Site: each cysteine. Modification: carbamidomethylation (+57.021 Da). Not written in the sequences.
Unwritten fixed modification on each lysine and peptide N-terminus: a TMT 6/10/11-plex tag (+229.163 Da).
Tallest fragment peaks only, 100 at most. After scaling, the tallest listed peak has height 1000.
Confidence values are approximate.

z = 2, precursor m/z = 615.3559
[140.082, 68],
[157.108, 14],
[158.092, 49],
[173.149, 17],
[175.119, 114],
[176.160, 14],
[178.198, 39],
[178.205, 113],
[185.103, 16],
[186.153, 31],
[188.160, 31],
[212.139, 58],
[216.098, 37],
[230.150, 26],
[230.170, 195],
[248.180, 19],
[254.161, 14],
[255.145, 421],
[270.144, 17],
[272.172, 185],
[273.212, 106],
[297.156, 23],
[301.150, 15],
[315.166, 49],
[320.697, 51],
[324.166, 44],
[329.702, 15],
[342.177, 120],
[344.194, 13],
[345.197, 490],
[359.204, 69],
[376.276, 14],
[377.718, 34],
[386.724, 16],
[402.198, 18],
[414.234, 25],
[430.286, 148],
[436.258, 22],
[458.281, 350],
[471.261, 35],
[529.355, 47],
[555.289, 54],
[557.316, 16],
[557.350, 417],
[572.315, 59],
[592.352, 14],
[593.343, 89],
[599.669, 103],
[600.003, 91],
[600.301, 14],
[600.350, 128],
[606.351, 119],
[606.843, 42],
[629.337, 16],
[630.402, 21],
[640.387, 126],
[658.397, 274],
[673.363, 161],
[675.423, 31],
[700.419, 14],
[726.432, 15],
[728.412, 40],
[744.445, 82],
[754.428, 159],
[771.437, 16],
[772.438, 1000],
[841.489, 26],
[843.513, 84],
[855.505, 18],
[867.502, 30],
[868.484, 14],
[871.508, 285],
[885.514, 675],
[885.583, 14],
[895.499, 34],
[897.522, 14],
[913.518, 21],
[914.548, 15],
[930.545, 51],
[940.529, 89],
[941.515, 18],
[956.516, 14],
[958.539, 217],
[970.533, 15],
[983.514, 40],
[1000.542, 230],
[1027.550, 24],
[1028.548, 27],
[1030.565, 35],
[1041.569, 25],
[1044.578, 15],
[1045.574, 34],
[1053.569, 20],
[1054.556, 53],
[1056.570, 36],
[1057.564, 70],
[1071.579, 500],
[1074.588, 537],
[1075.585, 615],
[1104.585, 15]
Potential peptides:
* DIVTNVSPR (99%)
Chemical formula: C50[13C]4H93N14[15N]O17
Calculated mass: 1228.6978 Da
Precursor mass error: -0.5 ppm
Intensity explained: 63%
Protein: Dihydropyrimidine dehydrogenase [NADP(+)] (Dpyd, Q8CHR6)
Taxon: Mus musculus
Measured neutral mass: 1228.697 Da
Fragment ions: 175.119 = y1, 272.172 = y2, 359.204 = y3, 572.315 = y5, 673.363 = y6, 386.724 = y7^2, 885.514 = y8, 345.197 = b1, 458.281 = b2, 557.350 = b3, 658.397 = b4, 772.438 = b5, 871.508 = b6, 958.539 = b7, 157.108 = y1-H2O, 158.092 = y1-NH3, 254.161 = y2-H2O, 255.145 = y2-NH3, 342.177 = y3-NH3, 555.289 = y5-NH3, 867.502 = y8-H2O, 868.484 = y8-NH3, 640.387 = b4-H2O, 754.428 = b5-H2O, 940.529 = b7-H2O, 941.515 = b7-NH3, 430.286 = a2, 529.355 = a3, 630.402 = a4, 744.445 = a5, 843.513 = a6, 930.545 = a7, 606.351 = prec-H2O^2, 606.843 = prec-NH3^2, 216.098 = internal TN, 297.156 = internal VTN-H2O, 301.150 = internal NVS, 315.166 = internal VTN, 402.198 = internal TNVS, 414.234 = internal VTNV, 230.170 = whole tag

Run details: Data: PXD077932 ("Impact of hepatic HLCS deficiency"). Sample: Mus musculus. The sample: run type: fraction series; material: liver; genotype: Hlcs floxed; time: 24 h fasted; tmt mix: eGFP-injected control and iCre-injected Hlcs liver knockout; fraction: 14. Protein digestion was performed with trypsin. Instrument: Orbitrap Fusion Lumos (fragmentation by HCD).